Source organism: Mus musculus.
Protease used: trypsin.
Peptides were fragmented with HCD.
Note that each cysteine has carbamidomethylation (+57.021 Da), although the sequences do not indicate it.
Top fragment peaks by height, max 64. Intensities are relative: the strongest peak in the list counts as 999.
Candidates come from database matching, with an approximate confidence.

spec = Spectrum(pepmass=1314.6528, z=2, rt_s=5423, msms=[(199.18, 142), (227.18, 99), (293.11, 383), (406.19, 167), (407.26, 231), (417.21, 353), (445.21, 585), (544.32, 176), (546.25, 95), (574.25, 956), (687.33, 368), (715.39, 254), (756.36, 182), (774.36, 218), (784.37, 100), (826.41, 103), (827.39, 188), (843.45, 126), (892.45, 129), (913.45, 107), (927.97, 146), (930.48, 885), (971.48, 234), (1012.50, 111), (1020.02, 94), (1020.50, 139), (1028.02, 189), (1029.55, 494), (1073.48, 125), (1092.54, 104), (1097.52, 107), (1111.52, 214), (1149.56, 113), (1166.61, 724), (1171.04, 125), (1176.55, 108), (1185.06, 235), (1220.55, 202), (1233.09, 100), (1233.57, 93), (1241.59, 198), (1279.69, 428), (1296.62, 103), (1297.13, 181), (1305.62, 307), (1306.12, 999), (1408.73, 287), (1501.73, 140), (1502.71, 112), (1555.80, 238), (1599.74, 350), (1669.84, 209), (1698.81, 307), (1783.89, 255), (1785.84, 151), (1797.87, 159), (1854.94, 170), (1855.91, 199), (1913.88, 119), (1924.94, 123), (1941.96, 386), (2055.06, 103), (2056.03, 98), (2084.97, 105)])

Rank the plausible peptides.
[Gln->pyro-Glu]-QGLYELSANNFELHVSQGNHFIK
Confidence in the match: 90%

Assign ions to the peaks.
1306.12 parent-NH3++, 574.25 b5, 930.48 y8, 1166.61 y10, 445.21 b4, 1029.55 y9, 1279.69 y11, 1941.96 y17, 293.11 int(YE), 687.33 b6, 417.21 a4, 1599.74 b14, 1698.81 b15, 1305.62 parent-H2O++, 1408.73 y12, 1783.89 y15, 715.39 y6, 1555.80 y13, 1185.06 b21++, 971.48 y17++, 407.26 y3, 774.36 b7, 1111.52 b20++, 1669.84 y14, 1220.55 b11, 1241.59 b22++, 1028.02 y18++, 827.39 b8-H2O, 756.36 b7-H2O, 544.32 y4, 1854.94 y16, 406.19 int(LYE), 1785.84 b16, 927.97 y16++, 892.45 y15++, 843.45 y7, 1073.48 b10, 1924.94 y17-NH3, 1913.88 b17, 1176.55 b21-NH3++, 913.45 y8-NH3, 2084.97 b19, 1092.54 y19++, 826.41 y7-NH3, 2055.06 y18, 1233.09 b22-NH3++, 546.25 a5

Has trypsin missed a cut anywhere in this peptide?
It has none.

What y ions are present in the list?
y3, y4, y6, y7, y8, y9, y10, y11, y12, y13, y14, y15, y16, y17, y18 and y19.

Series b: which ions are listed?
b4, b5, b6, b7, b10, b11, b14, b15, b16, b17, b19, b20, b21 and b22.

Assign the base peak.
What appears at m/z 1306.12 is parent-NH3++, namely the whole peptide after loss of ammonia.